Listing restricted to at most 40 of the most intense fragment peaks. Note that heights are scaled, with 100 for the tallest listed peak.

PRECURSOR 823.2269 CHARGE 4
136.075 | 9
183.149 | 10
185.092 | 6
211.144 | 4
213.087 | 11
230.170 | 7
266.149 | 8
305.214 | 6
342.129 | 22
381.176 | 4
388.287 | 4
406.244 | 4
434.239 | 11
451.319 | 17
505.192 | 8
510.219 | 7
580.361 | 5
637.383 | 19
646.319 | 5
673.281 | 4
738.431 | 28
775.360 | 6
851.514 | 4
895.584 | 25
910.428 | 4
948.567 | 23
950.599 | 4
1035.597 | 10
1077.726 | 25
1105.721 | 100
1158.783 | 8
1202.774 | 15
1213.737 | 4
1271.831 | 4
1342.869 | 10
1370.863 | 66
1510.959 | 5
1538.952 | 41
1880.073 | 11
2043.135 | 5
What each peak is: 136.075 imm. Y; 183.149 internal-PL-CO; 185.092 internal-SP; 211.144 internal-PL; 213.087 internal-PD; 266.149 internal-PPA; 305.214 cleaved tag; 342.129 internal-PDE; 381.176 internal-PAPD; 434.239 internal-PPAPA; 451.319 y1; 505.192 internal-PDEY; 510.219 internal-PAPDE; 580.361 y2; 637.383 y3; 673.281 internal-PAPDEY; 738.431 y4; 851.514 y5; 895.584 b3; 948.567 y6; 1035.597 y7; 1077.726 a5; 1105.721 b5; 1202.774 b6; 1342.869 a8; 1370.863 b8; 1510.959 a10; 1538.952 b10; 1880.073 b13; 2043.135 b14
Peptide matches:
1. [TMTpro]-ASK[TMTpro]PLPPAPAPDEYLVSPITGEK[TMTpro] (prob. 0.99)
Mods: a TMTpro tag on the N-terminus, a TMTpro tag on K3 and a TMTpro tag on K23; Formula: C133[13C]21H248N28[15N]6O43; Mass error: -0.2 ppm; Intensity explained: 91%; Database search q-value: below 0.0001; From protein: Splicing factor 3A subunit 1 (Sf3a1, Q8K4Z5); Protein positions: 395-417; Taxon: Mus musculus

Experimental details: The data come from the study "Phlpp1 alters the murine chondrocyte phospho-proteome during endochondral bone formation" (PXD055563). Organism(s): Mus musculus. Conditions of this sample: material: chondrocytes; extract: total protein (unenriched); fraction: 09. Proteins were subjected to digestion with trypsin. Acquisition was done on Orbitrap Fusion Lumos.